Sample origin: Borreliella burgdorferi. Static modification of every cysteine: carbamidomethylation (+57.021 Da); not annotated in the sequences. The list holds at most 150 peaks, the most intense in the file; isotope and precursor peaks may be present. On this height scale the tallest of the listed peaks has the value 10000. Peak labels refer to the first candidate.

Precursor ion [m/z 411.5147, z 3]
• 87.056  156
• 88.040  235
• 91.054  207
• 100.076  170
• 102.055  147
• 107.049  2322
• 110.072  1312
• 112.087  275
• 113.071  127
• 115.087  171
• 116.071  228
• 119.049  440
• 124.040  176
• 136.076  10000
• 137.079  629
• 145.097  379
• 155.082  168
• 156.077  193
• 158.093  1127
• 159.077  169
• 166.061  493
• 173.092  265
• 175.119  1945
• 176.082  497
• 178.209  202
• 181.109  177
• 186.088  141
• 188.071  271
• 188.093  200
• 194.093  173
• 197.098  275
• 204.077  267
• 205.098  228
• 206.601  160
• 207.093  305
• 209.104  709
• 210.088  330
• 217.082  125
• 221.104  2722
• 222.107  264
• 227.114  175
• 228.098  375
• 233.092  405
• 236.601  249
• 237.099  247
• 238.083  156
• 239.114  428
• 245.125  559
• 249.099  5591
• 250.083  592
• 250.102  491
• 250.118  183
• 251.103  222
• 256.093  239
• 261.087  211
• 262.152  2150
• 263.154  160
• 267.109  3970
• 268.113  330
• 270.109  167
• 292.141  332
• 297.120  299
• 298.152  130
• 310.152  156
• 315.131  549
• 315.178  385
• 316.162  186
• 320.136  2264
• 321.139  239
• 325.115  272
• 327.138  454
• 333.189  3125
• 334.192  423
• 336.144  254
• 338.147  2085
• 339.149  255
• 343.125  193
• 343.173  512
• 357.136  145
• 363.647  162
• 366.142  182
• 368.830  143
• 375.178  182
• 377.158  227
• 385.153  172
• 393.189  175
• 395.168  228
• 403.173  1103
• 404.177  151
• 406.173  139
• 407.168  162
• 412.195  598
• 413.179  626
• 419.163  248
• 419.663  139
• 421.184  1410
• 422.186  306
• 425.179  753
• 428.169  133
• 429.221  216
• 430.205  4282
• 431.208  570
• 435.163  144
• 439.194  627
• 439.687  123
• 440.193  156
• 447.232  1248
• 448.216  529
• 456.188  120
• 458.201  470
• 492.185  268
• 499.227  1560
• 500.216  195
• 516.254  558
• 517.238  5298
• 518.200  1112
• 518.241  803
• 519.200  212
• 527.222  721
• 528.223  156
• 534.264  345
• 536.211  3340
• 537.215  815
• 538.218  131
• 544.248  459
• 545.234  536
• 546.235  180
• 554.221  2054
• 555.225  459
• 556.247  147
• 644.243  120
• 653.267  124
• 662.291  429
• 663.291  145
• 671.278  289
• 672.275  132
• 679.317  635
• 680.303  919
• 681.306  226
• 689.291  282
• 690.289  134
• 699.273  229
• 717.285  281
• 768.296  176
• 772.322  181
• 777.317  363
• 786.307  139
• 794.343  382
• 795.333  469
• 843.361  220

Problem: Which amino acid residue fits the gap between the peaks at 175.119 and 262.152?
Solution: The match is serine (S): gap 87.033, residue mass 87.032.

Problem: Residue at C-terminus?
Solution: That is arginine (R).

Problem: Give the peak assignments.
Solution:
- 175.119: y1
- 262.152: y2
- 333.189: y3
- 447.232: y4
- 534.264: y5
- 249.099: b2
- 320.136: b3
- 421.184: b4
- 536.211: b5
- 699.273: b6
- 786.307: b7
- 158.093: y1-NH3
- 245.125: y2-NH3
- 315.178: y3-H2O
- 316.162: y3-NH3
- 429.221: y4-H2O
- 430.205: y4-NH3
- 516.254: y5-H2O
- 517.238: y5-NH3
- 679.317: y6-H2O
- 680.303: y6-NH3
- 794.343: y7-H2O
- 795.333: y7-NH3
- 403.173: b4-H2O
- 518.200: b5-H2O
- 768.296: b7-H2O
- 221.104: a2
- 292.141: a3
- 393.189: a4
- 671.278: a6
- 145.097: internal AT-CO
- 155.082: internal AT-H2O
- 159.077: internal AS
- 173.092: internal AT
- 181.109: internal HA-CO
- 186.088: internal NA
- 209.104: internal HA
- 217.082: internal TD
- 233.092: internal YS-H2O
- 251.103: internal YS
- 310.152: internal HAT
- 425.179: internal HATD
- 87.056: imm. N
- 88.040: imm. D
- 102.055: imm. E
- 110.072: imm. H
- 112.087: imm. R-NH3
- 136.076: imm. Y
- 137.079: imm. Y iso1
- 222.107: a2 iso1
- 250.102: b2 iso1
- 263.154: y2 iso1
- 321.139: b3 iso1
- 334.192: y3 iso1
- 404.177: b4-H2O iso1
- 422.186: b4 iso1
- 431.208: y4-NH3 iso1
- 518.241: y5-NH3 iso1
- 519.200: b5-H2O iso1
- 537.215: b5 iso1
- 538.218: b5 iso2
- 672.275: a6 iso1
- 681.306: y6-NH3 iso1

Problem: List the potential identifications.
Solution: (-18.01)-EHATDYSNASR (confidence 0.99)

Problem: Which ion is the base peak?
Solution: m/z 136.076: imm. Y, the immonium ion of tyrosine.